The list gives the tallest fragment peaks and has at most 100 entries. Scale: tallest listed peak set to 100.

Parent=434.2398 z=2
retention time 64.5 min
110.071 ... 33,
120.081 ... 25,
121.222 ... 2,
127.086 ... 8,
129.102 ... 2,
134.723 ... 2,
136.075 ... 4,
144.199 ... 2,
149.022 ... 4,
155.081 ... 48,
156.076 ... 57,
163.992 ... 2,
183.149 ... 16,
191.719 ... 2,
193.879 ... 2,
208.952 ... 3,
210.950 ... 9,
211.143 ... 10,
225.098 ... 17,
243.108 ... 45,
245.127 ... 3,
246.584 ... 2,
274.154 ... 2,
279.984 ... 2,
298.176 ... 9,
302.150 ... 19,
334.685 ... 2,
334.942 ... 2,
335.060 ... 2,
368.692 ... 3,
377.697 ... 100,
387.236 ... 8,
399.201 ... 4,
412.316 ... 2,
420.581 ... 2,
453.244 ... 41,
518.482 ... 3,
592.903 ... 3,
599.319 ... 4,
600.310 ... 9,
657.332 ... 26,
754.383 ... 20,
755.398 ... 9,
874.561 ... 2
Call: IPGFPISH (prob. 0.99)
Precursor error: +0.0 ppm; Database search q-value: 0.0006; From protein: Purine nucleoside phosphorylase (bma-pnp-1, A0A0H5RZ85); Protein positions: 67-74; Protein's organism: Brugia malayi; Neutral mass: 866.465 Da; Specificity: one end was not made by the enzyme
Labelled peaks:
imm H	110.071
imm F	120.081
int PG-CO	127.086
int PG	155.081
y1+	156.076
a2+	183.149
b2+	211.143
y2-H2O+	225.098
y2+	243.108
int FP	245.127
int PIS	298.176
int PGF	302.150
y7-H2O++	368.692
y7++	377.697
int PGFP	399.201
y4+	453.244
int PGFPIS	599.319
y5+	600.310
y6+	657.332
y7+	754.383

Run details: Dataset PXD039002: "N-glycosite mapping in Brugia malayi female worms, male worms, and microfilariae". organism=Brugia malayi. enzyme=trypsin. Run on Q Exactive, fragmented with HCD.